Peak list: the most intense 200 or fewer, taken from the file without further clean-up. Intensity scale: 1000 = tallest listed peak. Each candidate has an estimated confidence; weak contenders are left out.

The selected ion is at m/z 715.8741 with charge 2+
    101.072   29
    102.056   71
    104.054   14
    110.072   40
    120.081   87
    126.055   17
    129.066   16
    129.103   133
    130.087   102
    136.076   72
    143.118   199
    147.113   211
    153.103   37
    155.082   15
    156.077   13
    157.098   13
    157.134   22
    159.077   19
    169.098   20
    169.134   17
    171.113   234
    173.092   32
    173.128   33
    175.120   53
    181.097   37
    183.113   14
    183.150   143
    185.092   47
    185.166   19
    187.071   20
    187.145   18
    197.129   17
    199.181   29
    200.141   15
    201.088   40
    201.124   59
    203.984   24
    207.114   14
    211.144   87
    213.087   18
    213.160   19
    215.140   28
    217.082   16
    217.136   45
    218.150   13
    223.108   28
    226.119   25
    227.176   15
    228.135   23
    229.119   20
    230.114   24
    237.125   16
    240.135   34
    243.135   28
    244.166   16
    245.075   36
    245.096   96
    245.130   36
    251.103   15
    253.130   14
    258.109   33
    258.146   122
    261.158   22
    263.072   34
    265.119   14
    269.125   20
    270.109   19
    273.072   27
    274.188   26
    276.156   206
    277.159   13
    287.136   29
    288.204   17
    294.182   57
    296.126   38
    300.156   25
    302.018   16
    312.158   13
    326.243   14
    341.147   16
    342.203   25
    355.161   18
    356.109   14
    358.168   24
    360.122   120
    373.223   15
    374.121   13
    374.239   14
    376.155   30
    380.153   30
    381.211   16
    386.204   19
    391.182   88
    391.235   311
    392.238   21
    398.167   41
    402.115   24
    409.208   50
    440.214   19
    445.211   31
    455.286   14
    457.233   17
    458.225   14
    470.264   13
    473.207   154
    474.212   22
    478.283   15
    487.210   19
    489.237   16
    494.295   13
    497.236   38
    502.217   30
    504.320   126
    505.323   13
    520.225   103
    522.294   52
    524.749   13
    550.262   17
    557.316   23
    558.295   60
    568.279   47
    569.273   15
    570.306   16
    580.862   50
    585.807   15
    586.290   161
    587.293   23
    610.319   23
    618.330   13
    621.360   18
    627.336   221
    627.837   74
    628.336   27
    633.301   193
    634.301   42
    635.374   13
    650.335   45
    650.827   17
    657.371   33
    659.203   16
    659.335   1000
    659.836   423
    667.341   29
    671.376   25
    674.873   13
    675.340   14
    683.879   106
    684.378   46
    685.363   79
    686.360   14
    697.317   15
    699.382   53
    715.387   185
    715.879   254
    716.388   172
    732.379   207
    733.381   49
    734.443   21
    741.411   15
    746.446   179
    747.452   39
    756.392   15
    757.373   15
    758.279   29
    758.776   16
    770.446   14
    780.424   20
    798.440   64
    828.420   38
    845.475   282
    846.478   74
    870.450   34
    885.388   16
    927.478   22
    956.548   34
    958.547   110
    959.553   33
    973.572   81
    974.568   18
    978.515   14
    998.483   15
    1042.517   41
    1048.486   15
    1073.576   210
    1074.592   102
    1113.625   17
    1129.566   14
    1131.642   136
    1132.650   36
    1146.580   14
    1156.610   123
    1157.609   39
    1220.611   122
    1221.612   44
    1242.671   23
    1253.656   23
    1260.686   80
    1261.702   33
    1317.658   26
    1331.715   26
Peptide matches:
1. LPM(ox)DLLVLEDEK (confidence 0.99)
Calculated mass: 1429.7374 Da
Intensity explained: 54%
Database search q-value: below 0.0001
Protein: Ankyrin repeat domain-containing protein 2 (ANKRD2, Q9GZV1)
Residues: 66-77
Observed mass: 1429.734 Da
Order not fixed by the main ion series: none
Annotated peaks:
mz,ion
659.335,y11²⁺
659.836,y11²⁺ M+1
715.879,prec²⁺
627.336,y11-CH4SO²⁺
147.113,y1
1073.576,y9
732.379,y6
276.156,y2
586.290,b5
473.207,b4
183.150,a2
129.103,y1-H2O
1156.610,y10-CH4SO
1220.611,y10
258.146,y2-H2O
360.122,PM(ox)D internal
958.547,y8
683.879,prec-CH4SO²⁺
520.225,y4
130.087,y1-NH3
245.096,PM(ox) internal
391.182,y3
211.144,b2
685.363,PM(ox)DLLV internal
627.837,y11-CH4SO²⁺ M+1
102.056,Imm-E
798.440,b7
558.295,a5
201.124,DL-CO internal
699.382,b6
522.294,b5-CH4SO
409.208,b4-CH4SO
733.381,y6 M+1
568.279,b5-H2O
684.378,prec-CH4SO²⁺ M+1
650.335,y11-H2O²⁺
1221.612,y10 M+1
1157.609,y10-CH4SO M+1
245.075,ED internal
263.072,M(ox)D internal
959.553,y8 M+1
445.211,a4
502.217,y4-H2O
376.155,M(ox)DL internal
199.181,LL-CO internal
243.135,LE internal
215.140,LE-CO internal
628.336,y11-CH4SO²⁺ M+2
1317.658,y11
671.376,a6
342.203,DLL internal
587.293,b5 M+1
1253.656,y11-CH4SO
474.212,b4 M+1
734.443,b7-CH4SO
229.119,DL internal
185.166,LV-CO internal
213.160,LV internal
457.233,VLED internal
650.827,y11-NH3²⁺
489.237,M(ox)DLL internal
217.082,ED-CO internal
227.176,LL internal
770.446,a7
455.286,LVLE internal
326.243,LLV internal
356.109,EDE-H2O internal
686.360,PM(ox)DLLV internal M+1
104.054,Imm-M
374.121,EDE internal
277.159,y2 M+1
635.374,b6-CH4SO
Likely also present: VAEGTQVLELPFK, 2+, precursor 715.90. Ions: b2 171.113, y2 294.182, b3 300.156, y3 391.235, b5 458.225, y4 504.320, y6 746.446, b9 927.478, y8 973.572, y10 1131.642, y11 1260.686, y12 1331.715

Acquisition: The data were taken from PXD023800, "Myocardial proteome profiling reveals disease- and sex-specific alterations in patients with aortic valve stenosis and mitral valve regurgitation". The biological source of the sample is Homo sapiens. Conditions of this sample: run type: pooled QC; method: Q Exactive HF-X, label-free data-dependent acquisition, unfractionated. Proteins were subjected to digestion with trypsin. For these spectra the fragmentation method was HCD.